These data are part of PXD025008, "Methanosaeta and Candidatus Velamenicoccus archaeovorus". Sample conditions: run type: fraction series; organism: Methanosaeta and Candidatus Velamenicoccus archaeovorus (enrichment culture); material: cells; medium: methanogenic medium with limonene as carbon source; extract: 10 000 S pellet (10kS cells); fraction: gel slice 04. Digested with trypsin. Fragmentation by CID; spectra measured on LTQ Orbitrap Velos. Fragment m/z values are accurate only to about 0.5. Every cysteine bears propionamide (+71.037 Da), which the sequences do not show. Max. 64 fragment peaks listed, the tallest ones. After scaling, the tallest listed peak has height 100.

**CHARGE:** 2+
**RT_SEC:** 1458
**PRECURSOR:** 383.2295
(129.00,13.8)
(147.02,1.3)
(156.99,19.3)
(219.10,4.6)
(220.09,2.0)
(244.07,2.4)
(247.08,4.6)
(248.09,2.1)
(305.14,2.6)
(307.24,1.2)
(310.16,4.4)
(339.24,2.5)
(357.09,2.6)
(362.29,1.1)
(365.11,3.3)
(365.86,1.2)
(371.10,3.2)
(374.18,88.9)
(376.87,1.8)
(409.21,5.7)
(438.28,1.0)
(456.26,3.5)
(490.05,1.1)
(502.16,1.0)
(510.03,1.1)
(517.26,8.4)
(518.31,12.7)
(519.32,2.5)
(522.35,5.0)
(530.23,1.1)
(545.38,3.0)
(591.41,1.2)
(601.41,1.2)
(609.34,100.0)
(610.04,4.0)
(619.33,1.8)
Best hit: GVSIVYK, probability 0.99
PTMs: none | Molecular formula: C36H60N8O10 | Error: +1.6 ppm | Matched intensity: 80% | Bond coverage: 5 of 6 | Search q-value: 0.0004 | Observed mass: 764.444 Da
Peaks accounted for: y2 +YK = 310.16; y3 +V = 409.21; y4 +I = 522.35; y5 +S = 609.34; y5(2+) = 305.14; b2 +GV = 156.99; b3 +S = 244.07; b4 +I = 357.09; b5 +V = 456.26; b6 +Y = 619.33; b4-18 = 339.24; a2 or y1-18 = 129.00; precursor-18(2+) = 374.18